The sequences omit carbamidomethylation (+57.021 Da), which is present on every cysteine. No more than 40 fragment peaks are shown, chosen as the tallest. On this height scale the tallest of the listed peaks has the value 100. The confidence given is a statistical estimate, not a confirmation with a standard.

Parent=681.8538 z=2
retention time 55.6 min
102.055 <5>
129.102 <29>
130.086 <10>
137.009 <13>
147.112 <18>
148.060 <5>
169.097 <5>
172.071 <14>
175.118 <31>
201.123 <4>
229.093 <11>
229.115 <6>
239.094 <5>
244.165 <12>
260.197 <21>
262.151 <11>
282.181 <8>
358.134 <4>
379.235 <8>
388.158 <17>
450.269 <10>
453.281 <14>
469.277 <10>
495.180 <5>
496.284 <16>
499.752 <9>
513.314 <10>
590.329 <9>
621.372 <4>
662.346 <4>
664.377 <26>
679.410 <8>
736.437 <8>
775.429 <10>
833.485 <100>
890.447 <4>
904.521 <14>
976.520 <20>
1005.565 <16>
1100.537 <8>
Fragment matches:
147.11 y1
244.17 y2
469.28 y5
679.41 y7
736.44 y8
833.49 y9
904.52 y10
1005.57 y11
172.07 b2
229.09 b3
358.13 b4
129.10 y1-H2O
130.09 y1-NH3
169.10 int(AP)
102.06 imm E
Top candidate: NGGETAPGPLGPAPK
Confidence: 99%
Close rivals: none found
Monoisotopic mass: 1361.6939 Da
Precursor mass error: -0.6 ppm
Matched intensity: 49%
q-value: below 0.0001
Residues whose order the peaks leave open: N1-G2, P9-L10, G11-A13

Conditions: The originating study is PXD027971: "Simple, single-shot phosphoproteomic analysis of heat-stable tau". Organisms in this study: Macaca mulatta and Rattus norvegicus. Recorded for this sample: material: dorsolateral prefrontal cortex; time: 25.3 years of age; age group: aged; extract: heat-stable fraction, total lysate (unenriched). The peptides result from digestion with trypsin. Instrument of acquisition: Q Exactive.